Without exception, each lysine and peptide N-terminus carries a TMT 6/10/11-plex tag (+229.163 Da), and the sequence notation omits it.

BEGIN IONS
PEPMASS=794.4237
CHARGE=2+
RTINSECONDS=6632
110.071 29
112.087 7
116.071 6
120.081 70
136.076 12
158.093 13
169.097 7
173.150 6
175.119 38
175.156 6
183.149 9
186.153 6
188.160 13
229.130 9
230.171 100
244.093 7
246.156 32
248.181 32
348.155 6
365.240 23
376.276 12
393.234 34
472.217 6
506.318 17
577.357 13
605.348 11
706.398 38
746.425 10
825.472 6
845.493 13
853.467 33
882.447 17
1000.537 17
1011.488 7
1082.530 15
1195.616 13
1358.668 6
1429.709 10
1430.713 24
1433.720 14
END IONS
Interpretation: YLAEFFVNEAR
P(correct): 0.99
Modified residues: only the fixed ones
Monoisotopic mass: 1586.8296 Da
Mass error: +2.1 ppm
Backbone bonds with an ion: 8 of 10
Precursor neutral mass: 1586.833 Da
Cleavage: one end was not made by the enzyme
Order not shown by the fragments: V7-E9
Interpreted peaks: y1 (175.119); y2 (246.156); y7 (882.447); y8 (1011.488); y9 (1082.530); y10 (1195.616); b1 (393.234); b2 (506.318); b3 (577.357); b4 (706.398); b5 (853.467); b6 (1000.537); y1-NH3 (158.093); y2-NH3 (229.130); y4-NH3 (472.217); a1 (365.240); a5 (825.472); int(NE) (244.093); int(AEF) (348.155); imm(R-NH3) (112.087); imm(F) (120.081); imm(Y) (136.076); cleaved tag (230.171)

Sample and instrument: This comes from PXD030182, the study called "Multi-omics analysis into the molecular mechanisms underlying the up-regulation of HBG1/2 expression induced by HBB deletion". Source species: Homo sapiens. Recorded for this sample: strain: HUDEP2; material: cells; mixed conditions: wild type and HBB knockout. Proteolysis: trypsin. Instrument: LTQ Orbitrap, HCD.